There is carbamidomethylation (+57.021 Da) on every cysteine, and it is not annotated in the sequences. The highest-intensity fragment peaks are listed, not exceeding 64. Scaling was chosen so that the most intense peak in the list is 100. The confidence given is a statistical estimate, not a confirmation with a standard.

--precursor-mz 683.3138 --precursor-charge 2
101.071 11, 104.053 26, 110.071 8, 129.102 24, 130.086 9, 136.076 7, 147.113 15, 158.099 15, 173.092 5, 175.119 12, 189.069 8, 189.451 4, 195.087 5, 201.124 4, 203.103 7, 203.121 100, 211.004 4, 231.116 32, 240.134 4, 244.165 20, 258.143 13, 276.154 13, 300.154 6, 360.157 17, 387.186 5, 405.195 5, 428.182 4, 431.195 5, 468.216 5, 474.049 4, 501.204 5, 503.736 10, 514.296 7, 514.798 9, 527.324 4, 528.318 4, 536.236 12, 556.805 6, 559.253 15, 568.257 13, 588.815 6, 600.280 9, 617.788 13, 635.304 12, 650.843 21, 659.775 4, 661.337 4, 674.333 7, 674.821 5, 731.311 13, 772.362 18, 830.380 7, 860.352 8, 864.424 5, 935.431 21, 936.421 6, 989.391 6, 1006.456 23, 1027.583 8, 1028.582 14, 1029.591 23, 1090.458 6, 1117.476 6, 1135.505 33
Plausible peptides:
1. MVEAYHVMEEK 0.99
Elemental formula: C59H92N14O19S2 | Theoretical neutral mass: 1364.6105 Da | Error: +1.9 ppm | Backbone bonds with an ion: 10 of 10 | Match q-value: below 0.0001 | Neutral mass: 1364.613 Da | Order taken from the database: none
Assignments:
203.121 → a2
1135.505 → y9
231.116 → b2
104.053 → immonium M
129.102 → y1-18
1006.456 → y8
935.431 → y7
772.362 → y6
360.157 → b3
147.113 → y1
559.253 → y9-18^2
276.154 → y2
731.311 → b6
617.788 → y10^2
258.143 → y2-18
568.257 → y9^2
536.236 → y4
635.304 → y5
503.736 → y8^2
130.086 → y1-17
110.071 → immonium H
830.380 → b7
136.076 → immonium Y
1090.458 → b9
300.154 → internal VEA
1117.476 → y9-18
405.195 → y3
468.216 → y7^2
501.204 → internal EAYH
387.186 → y3-18
431.195 → b4

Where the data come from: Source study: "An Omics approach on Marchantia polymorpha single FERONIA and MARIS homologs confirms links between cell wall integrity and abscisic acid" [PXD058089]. Sample origin: Marchantia polymorpha. Sample conditions: run type: fraction series; material: thallus with rhizoids; pooled conditions: Tak-1, Tak-2, Mpfer-1, Mpmri-1; extract: strong cation exchange fractionation; fraction: SCX fraction 8. Digestion of the proteins employed trypsin. Run on Q Exactive Plus, fragmented with HCD.